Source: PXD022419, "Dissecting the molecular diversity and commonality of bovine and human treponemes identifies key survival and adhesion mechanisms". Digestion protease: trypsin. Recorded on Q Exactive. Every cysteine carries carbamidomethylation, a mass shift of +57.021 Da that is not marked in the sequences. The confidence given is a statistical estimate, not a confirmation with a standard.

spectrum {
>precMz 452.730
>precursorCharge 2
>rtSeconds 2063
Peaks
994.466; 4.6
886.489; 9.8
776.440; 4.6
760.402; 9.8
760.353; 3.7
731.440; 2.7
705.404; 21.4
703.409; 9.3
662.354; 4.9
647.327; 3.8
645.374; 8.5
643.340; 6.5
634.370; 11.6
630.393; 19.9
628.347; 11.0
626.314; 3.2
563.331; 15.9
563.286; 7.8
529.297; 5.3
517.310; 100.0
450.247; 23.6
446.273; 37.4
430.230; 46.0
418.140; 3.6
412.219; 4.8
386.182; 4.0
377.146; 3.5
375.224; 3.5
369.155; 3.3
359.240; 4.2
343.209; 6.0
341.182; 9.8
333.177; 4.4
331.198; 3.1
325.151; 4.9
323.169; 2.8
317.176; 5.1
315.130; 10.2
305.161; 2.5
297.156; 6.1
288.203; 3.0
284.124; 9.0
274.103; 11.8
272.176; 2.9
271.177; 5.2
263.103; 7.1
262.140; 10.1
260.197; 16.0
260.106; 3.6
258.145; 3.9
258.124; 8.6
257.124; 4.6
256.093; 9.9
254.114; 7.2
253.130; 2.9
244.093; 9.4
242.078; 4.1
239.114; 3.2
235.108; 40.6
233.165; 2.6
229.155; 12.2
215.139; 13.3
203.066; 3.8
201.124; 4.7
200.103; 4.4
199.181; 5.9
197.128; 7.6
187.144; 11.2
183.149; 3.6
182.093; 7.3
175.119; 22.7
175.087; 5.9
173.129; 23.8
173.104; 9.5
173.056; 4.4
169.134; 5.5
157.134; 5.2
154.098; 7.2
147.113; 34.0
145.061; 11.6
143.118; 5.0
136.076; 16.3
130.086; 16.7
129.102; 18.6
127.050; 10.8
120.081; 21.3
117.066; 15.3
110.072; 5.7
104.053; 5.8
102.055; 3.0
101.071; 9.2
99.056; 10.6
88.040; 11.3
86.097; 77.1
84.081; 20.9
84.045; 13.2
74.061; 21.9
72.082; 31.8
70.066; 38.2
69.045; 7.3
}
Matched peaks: 147.11 is y1 +K | 260.20 is y2 +L | 446.27 is y3 +W | 517.31 is y4 +A | 645.37 is y5 +Q | 760.40 is y6 +D | 145.06 is b2 +GS | 129.10 is y1-18 | 130.09 is y1-17 | 628.35 is y5-17 | 127.05 is b2-18 | 242.08 is b3-18 | 117.07 is a2 | 315.13 is int(DQA) | 386.18 is int(QAW) | 84.05 is Q-17 immonium | 84.08 is K-17 immonium | 86.10 is L/I immonium | 88.04 is D immonium | 101.07 is Q immonium
Putative IDs:
#1 GSDQAWLK - firm, 99%
Mods: none
Calculated mass: 903.4450 Da
Cleavages seen: 6 of 7
Precursor neutral mass: 903.445 Da
Order taken from the database: G1-S2
Probable second peptide in the scan: GDTLASAIR/2 at m/z 452.25, with 173.06 is b2 | 175.12 is y1 | 274.10 is b3 | 288.20 is y2 | 359.24 is y3 | 630.39 is y6 | 731.44 is y7